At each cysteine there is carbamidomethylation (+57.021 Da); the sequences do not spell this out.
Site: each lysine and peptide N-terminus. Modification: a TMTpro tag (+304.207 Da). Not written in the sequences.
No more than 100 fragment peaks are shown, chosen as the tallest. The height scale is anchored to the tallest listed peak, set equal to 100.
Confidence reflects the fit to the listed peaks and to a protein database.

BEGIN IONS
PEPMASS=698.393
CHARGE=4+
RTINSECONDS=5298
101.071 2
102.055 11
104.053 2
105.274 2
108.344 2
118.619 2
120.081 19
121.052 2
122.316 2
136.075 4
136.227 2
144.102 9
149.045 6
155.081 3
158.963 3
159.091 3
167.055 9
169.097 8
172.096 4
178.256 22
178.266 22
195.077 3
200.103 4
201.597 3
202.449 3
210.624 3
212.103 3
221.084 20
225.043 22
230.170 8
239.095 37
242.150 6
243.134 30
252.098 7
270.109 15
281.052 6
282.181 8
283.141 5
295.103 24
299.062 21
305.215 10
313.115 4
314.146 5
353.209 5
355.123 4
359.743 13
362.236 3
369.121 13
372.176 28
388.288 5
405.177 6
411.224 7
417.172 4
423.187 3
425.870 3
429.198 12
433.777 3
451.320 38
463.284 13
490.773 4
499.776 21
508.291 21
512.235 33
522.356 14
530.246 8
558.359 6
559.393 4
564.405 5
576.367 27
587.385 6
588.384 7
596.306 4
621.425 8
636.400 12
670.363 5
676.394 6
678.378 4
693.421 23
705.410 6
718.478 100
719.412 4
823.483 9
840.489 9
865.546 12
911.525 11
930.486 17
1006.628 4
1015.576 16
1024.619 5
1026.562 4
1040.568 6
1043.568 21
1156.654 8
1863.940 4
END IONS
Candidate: GTLED(-h2o)QIIQANPALEAFGNAK 85%
Molecular formula: C112[13C]14H202N28[15N]4O38
Monoisotopic mass: 2789.5209 Da
Share of listed intensity explained: 31%
Bonds covered: 14 of 20
Neutral mass: 2789.543 Da
Order not fixed by the main ion series: D5-Q6, Q9-L14
Peak assignments:
451.320: y1
576.367: b3
693.421: y4
1043.568: b7
120.081: imm F
930.486: b6
1015.576: a7
522.356: y2
463.284: b2
636.400: y3
102.055: imm E
911.525: y6
305.215: cleaved tag
840.489: y5
1156.654: b8
282.181: int(PAL)
411.224: int(PALE)
676.394: y4-NH3
405.177: int(EAFG)
558.359: b3-H2O
705.410: b4
1040.568: y7
314.146: int(QAN)
283.141: int(ANP)
355.123: int(ED(-h2o)Q)
362.236: b1
101.071: imm Q

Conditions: Sample from Mus musculus. Conditions of this sample: material: heart. Protein cleavage by trypsin. The spectra come from Orbitrap Fusion Lumos, and fragmentation was by HCD.